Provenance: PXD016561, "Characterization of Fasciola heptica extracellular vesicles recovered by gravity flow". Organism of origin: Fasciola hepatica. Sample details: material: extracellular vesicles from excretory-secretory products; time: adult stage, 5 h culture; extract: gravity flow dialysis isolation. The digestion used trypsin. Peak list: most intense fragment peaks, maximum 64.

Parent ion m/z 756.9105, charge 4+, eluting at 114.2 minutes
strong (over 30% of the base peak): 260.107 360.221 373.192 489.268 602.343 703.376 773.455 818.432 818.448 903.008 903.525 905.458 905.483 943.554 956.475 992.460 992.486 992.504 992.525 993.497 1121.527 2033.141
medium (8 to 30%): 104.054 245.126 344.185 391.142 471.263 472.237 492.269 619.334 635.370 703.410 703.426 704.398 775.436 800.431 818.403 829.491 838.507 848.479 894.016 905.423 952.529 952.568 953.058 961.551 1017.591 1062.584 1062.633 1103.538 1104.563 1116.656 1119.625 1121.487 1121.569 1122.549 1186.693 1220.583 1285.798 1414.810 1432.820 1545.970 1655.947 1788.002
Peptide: MQIFVKTLTGKTITLEVESSDTIENVK
Confidence: almost certain
Modifications: none | Elemental formula: C133H226N32O45S | Theoretical neutral mass: 3023.6101 Da | Precursor error: +0.9 ppm | Intensity explained: 52% | Bond coverage: 17 of 26 | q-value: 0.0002 | From protein: Polyubiquitin-C (D915_010432, A0A4E0RUZ9) | Taxon: Fasciola hepatica | Neutral mass: 3023.613 Da | Stretches of unproven order: M1-Q2, F4-V5, K6-T7, K11-L15, N25-K27
What each peak is: 360.221 -> y_3, 489.268 -> y_4, 602.343 -> y_5, 703.410 -> y_6, 818.432 -> y_7, 905.458 -> y_8, 992.486 -> y_9, 1121.527 -> y_10, 1220.583 -> y_11, 260.107 -> b_2, 373.192 -> b_3, 619.334 -> b_5, 848.479 -> b_7, 961.551 -> b_8, 1062.584 -> b_9, 1119.625 -> b_10, 838.507 -> b_15^2, 903.008 -> b_16^2, 952.568 -> b_17^2, 635.370 -> b_17^3, 2033.141 -> b_18, 471.263 -> y_4-H2O, 472.237 -> y_4-NH3, 1103.538 -> y_10-H2O, 943.554 -> b_8-H2O, 829.491 -> b_15-H2O^2, 1788.002 -> b_16-NH3, 894.016 -> b_16-H2O^2, 344.185 -> internal TLE, 104.054 -> imm(M)